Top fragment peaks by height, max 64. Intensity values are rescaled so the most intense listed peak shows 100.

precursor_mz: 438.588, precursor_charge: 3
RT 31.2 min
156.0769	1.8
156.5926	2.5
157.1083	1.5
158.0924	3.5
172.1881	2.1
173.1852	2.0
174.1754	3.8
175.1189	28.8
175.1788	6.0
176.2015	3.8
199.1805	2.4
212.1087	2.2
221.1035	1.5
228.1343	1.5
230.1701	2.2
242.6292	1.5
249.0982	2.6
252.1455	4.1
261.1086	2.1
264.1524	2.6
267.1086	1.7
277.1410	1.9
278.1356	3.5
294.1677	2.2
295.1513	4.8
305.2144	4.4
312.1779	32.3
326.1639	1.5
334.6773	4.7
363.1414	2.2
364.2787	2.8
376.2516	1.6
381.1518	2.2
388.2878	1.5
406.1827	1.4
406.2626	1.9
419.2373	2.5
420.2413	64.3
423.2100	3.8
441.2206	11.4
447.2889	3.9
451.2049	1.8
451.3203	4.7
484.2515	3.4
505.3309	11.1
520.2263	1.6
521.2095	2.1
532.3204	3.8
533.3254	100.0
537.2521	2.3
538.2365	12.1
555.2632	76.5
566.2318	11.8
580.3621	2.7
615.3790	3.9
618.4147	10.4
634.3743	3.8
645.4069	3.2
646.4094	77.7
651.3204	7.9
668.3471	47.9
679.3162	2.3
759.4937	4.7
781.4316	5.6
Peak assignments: {"156.59": "y2^2", "157.11": "y1-H2O", "158.09": "y1-NH3", "175.12": "y1", "212.11": "y3-H2O^2", "228.13": "internal-IN", "249.10": "internal-EH-H2O", "267.11": "internal-EH", "278.14": "y4^2", "294.17": "y2-H2O", "295.15": "y2-NH3", "305.21": "cleaved tag", "312.18": "y2", "326.16": "y5-NH3^2", "334.68": "y5^2", "363.14": "internal-NEH-H2O", "381.15": "internal-NEH", "420.24": "b1", "423.21": "y3-H2O", "441.22": "y3", "505.33": "a2", "533.33": "b2", "537.25": "y4-H2O", "538.24": "y4-NH3", "555.26": "y4", "618.41": "a3", "646.41": "b3", "651.32": "y5-NH3", "668.35": "y5", "759.49": "b4", "781.43": "y6"}
Assignment: (tmtpro)-DLLINEHR
Certainty: 0.99
Modifications: a TMTpro tag on the N-terminus; Formula: C51[13C]7H97N15[15N]2O17; Intensity explained: 85%; Order not shown by the fragments: none

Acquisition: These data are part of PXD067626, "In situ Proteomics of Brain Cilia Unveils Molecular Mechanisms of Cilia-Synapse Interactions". The biological source of the sample is Mus musculus. Sample conditions: extract: streptavidin-enriched biotinylated proteins; fraction: fraction 5. Proteins were cut into peptides with trypsin. Fragmentation method: HCD.